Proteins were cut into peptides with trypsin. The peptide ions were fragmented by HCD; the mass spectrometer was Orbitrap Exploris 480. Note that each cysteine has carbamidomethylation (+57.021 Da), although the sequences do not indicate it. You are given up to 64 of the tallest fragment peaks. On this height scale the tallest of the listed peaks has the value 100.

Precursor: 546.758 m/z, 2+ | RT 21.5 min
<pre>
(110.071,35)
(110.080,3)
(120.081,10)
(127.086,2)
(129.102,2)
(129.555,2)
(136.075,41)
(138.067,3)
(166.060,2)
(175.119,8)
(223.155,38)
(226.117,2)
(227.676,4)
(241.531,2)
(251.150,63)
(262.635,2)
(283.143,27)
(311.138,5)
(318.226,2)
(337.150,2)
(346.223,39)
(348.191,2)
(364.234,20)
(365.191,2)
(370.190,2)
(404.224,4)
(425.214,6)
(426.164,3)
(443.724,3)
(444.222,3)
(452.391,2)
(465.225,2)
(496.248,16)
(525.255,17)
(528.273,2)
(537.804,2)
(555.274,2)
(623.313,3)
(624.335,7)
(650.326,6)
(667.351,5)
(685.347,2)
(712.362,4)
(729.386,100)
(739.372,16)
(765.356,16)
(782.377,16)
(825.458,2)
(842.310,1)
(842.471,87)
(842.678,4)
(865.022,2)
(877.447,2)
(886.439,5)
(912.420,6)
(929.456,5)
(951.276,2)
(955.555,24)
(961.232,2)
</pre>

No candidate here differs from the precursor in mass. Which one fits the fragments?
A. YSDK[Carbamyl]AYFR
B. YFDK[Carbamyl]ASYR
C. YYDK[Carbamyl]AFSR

Select B (YFDK[Carbamyl]ASYR). In terms of matched b and y ions, the counts are 3 for A, 9 for B and 3 for C.

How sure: fairly high
Marked peaks:
120.081 → Imm-F
136.075 → Imm-Y
175.119 → y1
283.143 → a2
311.138 → b2
425.214 → y3
426.164 → b3
465.225 → y7++
496.248 → y4
650.326 → y5-NH3
667.351 → y5
765.356 → y6-NH3
782.377 → y6
912.420 → y7-NH3
929.456 → y7